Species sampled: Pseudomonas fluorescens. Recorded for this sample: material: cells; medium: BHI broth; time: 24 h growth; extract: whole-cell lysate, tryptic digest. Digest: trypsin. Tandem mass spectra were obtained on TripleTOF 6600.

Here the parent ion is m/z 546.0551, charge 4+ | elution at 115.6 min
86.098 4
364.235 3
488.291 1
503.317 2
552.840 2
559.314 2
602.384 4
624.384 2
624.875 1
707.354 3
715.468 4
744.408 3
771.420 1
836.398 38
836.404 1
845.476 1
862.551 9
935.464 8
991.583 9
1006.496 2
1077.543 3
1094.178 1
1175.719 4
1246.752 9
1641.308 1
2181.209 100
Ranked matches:
1. LLHPMDEVAAIEFLVDKLK: 0.99
Modified residues: none; Formula: C101H165N23O28S; Theoretical neutral mass: 2180.1915 Da; Precursor mass error: -0.1 ppm; Matched intensity: 93%; Backbone bonds with an ion: 11 of 18; From protein: Transcription termination factor Rho (rho, Q3K4W1); Observed mass: 2180.191 Da; Order not fixed by the main ion series: L1-H3, P4-D6, D16-K19
Fragment matches: 86.098 [imm(L/I)]; 364.235 [b3]; 503.317 [y4]; 552.840 [y9 2+]; 602.384 [y5]; 707.354 [b6]; 715.468 [y6]; 836.398 [b7]; 862.551 [y7]; 935.464 [b8]; 991.583 [y8]; 1006.496 [b9]; 1077.543 [b10]; 1175.719 [y10]; 1246.752 [y11]; 2181.209 [parent]